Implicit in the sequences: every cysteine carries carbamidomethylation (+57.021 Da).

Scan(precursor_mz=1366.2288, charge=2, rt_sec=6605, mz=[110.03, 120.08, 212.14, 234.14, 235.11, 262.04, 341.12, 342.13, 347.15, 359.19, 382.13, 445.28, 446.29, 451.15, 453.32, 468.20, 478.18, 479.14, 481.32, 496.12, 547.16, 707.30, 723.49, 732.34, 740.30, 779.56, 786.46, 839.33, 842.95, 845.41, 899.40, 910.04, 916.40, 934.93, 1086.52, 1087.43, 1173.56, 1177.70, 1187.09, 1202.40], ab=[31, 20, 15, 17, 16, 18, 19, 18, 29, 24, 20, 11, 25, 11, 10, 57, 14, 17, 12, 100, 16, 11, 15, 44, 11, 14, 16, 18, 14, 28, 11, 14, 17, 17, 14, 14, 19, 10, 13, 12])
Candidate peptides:
* NPFHPFVTFDTAALSGLALGQTVLSK [near certain, 99%]
Modified residues: none | Calculated mass: 2730.4381 Da | Precursor mass error: +1.8 ppm | Intensity explained: 73% | Bonds covered: 16 of 25 | Observed mass: 2730.443 Da
Peak annotations: 110.03 = Imm-H, 120.08 = Imm-F, 212.14 = b2, 234.14 = y2, 341.12 = b3-H2O, 347.15 = y3, 359.19 = b3, 446.29 = y4, 468.20 = a4, 478.18 = b4-H2O, 479.14 = b4-NH3, 496.12 = b4, 547.16 = y5, 723.49 = b13^2+ or b6-NH3, 732.34 = y7, 740.30 = b6, 839.33 = b7, 845.41 = y8, 916.40 = y9, 1086.52 = y11, 1087.43 = b9, 1173.56 = y12, 1187.09 = y23^2+, 1202.40 = b10

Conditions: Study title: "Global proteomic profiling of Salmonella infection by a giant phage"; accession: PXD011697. Taxonomy: Salmonella phage SPN3US. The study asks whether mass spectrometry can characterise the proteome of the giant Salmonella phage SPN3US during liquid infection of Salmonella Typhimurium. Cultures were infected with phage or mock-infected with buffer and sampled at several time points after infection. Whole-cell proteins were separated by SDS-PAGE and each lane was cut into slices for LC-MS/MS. Conditions of this sample: material: cells; medium: M9CA medium with glucose. Digestion: trypsin. MS instrument: Orbitrap Fusion Lumos. Fragment tolerance: 0.5 m/z.